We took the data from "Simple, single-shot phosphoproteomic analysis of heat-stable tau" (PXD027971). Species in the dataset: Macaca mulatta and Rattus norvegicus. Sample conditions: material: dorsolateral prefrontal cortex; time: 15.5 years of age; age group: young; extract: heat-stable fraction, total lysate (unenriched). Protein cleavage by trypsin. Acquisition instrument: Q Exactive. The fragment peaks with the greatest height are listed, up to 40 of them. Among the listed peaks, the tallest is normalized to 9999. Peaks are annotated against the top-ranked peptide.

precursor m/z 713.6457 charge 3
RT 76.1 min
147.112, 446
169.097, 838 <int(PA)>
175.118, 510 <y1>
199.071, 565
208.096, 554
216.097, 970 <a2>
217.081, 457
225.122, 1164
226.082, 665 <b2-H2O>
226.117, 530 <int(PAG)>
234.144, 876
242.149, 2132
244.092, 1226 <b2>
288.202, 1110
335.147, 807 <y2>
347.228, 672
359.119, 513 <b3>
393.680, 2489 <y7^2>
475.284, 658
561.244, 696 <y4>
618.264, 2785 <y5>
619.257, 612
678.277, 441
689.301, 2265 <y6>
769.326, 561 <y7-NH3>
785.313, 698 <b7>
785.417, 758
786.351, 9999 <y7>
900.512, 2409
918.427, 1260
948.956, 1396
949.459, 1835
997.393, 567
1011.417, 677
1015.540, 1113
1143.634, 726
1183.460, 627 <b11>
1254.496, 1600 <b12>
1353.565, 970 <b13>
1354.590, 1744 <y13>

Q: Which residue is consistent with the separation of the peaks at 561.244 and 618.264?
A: Here the gap is 57.020, a match for glycine (G) with its residue mass of 57.021.

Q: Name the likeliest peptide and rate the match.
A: NEDFAAHPGEDAVPAGPEC(cam)R
Chance of being right: 99%
Other contenders: none found
Likely interfering peptide: LQTASDESYKDPTNIQLSK (3+, m/z 713.36): 147.112: y1, 234.144: y2, 242.149: b2, 347.228: y3, 475.284: y4, 900.512: y8, 1015.540: y9, 1143.634: y10